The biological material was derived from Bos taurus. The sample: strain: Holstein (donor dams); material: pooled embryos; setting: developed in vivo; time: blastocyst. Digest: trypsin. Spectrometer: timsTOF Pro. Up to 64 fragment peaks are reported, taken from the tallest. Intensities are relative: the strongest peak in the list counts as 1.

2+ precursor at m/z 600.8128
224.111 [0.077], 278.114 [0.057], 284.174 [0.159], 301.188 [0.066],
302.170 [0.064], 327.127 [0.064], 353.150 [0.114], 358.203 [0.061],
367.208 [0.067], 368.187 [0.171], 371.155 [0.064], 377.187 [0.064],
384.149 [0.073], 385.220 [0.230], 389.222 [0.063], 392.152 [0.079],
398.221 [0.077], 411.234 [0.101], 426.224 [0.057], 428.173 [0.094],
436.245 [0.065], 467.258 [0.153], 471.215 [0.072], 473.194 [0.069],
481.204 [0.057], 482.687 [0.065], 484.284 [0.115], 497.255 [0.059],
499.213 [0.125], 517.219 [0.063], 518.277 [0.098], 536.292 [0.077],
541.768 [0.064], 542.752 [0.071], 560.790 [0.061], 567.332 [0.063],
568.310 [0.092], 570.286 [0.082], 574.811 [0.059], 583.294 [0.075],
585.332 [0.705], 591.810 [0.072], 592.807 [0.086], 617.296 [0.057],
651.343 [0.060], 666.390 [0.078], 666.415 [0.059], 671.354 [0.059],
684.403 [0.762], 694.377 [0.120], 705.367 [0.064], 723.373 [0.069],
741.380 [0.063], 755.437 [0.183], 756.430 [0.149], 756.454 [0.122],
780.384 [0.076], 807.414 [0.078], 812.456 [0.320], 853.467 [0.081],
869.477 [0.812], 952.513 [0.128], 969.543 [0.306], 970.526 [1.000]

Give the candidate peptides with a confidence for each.
ETTGGAVTVTHK
Match confidence: confident
Other possibilities: none close

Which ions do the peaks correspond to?
y2 (284.174) | internal TVT (302.170) | y3-H2O (367.208) | y3-NH3 (368.187) | b4-H2O (371.155) | y3 (385.220) | y8-NH3++ (398.221) | b5-H2O (428.173) | y4-NH3 (467.258) | y4 (484.284) | b6-H2O (499.213) | b6 (517.219) | y11++ (536.292) | y5-H2O (567.332) | y5-NH3 (568.310) | y5 (585.332) | p-H2O++ (591.810) | y6-H2O (666.390) | y6 (684.403) | y7 (755.437) | y8 (812.456) | y9 (869.477) | y10-H2O (952.513) | y10 (970.526)

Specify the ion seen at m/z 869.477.
The peak at m/z 869.477 is the ion y9, which here means the last 9 residues (GGAVTVTHK), charge 1+.